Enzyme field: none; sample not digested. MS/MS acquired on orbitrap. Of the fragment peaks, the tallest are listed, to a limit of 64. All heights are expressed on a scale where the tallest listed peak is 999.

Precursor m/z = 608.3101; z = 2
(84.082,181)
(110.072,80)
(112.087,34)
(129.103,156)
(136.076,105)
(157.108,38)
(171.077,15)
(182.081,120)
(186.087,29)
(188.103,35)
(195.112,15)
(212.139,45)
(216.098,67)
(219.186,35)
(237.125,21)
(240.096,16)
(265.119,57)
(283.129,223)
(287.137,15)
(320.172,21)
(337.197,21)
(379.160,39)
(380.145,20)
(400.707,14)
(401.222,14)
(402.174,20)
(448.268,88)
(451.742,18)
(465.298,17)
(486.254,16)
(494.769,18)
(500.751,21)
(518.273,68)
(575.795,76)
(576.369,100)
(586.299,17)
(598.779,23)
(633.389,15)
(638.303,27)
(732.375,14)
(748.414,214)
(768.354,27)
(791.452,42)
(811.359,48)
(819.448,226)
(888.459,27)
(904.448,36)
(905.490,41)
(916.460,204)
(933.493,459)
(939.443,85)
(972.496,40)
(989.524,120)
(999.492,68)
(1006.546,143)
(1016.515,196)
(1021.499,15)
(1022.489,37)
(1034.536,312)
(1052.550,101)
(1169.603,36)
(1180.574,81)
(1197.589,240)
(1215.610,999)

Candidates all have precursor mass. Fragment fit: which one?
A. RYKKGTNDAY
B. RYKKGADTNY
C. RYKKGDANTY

Choice C (RYKKGDANTY). Matched fragment ions of the b and y series: 7 for A, 8 for B and 10 for C.

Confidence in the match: confident
Identified fragments: precursor at 1215.610, b8 at 933.493, b9 at 1034.536, b7 at 819.448, y2 at 283.129, b6 at 748.414, b8-NH3 at 916.460, Imm-K-NH3 at 84.082, a9 at 1006.546, y1 at 182.081, Imm-Y at 136.076, b3 at 448.268, internal-NT at 216.098, y2-H2O at 265.119, a7 at 791.452, y3-H2O at 379.160, internal-NT-CO at 188.103, Imm-R-NH3 at 112.087, internal-AN at 186.087, y7 at 768.354, b2 at 320.172, y3-NH3 at 380.145, internal-ANT at 287.137, b5 at 633.389, b7-H2O++ at 401.222